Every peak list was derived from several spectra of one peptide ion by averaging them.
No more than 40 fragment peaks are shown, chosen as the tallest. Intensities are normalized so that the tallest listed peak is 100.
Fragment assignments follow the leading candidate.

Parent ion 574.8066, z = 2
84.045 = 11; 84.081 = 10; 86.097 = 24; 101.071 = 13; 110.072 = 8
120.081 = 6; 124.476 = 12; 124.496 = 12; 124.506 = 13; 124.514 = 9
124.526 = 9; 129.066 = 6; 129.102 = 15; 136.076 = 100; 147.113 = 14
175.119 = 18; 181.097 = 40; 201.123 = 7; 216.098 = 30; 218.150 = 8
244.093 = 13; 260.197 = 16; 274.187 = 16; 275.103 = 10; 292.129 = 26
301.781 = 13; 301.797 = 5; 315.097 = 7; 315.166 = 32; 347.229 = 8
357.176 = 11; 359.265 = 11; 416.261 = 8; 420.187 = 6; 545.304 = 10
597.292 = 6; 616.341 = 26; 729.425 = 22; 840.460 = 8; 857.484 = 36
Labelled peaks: 175.119 is y1 +R; 416.261 is y3 +QL; 545.304 is y4 +E; 616.341 is y5 +A; 729.425 is y6 +L; 857.484 is y7 +Q; 292.129 is b2 +YQ; 420.187 is b3 +Q; 840.460 is y7-17; 275.103 is b2-17; 84.045 is imm E-18; 86.097 is imm L/I; 101.071 is imm Q; 136.076 is imm Y
Best hit: YQQLAEQLR
Confidence: 0.99
Elemental formula: C50H81N15O16 | Calculated monoisotopic mass: 1147.5986 Da

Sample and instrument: The origin of the sample is Escherichia coli. Fragmented by HCD.